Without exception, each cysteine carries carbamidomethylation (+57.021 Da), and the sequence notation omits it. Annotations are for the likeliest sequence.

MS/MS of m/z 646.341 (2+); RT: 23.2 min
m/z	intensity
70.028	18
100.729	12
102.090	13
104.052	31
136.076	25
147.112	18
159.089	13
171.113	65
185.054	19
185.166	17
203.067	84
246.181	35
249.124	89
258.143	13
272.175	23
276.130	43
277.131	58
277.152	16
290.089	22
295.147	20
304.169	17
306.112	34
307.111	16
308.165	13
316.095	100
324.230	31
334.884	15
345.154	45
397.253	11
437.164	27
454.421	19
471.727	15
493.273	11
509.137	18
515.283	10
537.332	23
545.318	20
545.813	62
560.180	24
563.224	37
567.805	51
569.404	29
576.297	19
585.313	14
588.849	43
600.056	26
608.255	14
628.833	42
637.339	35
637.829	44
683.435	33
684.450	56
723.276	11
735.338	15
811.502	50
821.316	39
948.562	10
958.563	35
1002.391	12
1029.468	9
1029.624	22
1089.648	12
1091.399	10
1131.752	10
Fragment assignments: 147.112 = y1 +K, 246.181 = y2 +V, 569.404 = y5 +PLI, 683.435 = y6 +N, 811.502 = y7 +Q, 958.563 = y8 +F, 545.318 = y9^2 +M, 203.067 = b2 +DS, 723.276 = b6, 185.054 = b2-H2O, 316.095 = b3-H2O, 1029.468 = b9-NH3, 306.112 = a3, 637.339 = precursor-H2O^2, 637.829 = precursor-NH3^2, 324.230 = internal PLI, 104.052 = imm. M
Proposed peptide: DSMFQNPLIVK
Conf.: 99%
Formula: C58H94N14O17S
Matched intensity: 34%
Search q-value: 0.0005
Species: Equus caballus
Observed mass: 1290.667 Da
Residues whose order the peaks leave open: D1-S2, P7-I9

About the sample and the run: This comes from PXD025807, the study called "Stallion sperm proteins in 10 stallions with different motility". Material from Equus caballus was analysed. The sample: material: spermatozoa; method: reversed-phase UHPLC, positive ESI, Q-TOF, auto MS/MS, label-free. Peptides were produced with trypsin as the protease. MS2 fragmentation method: CID.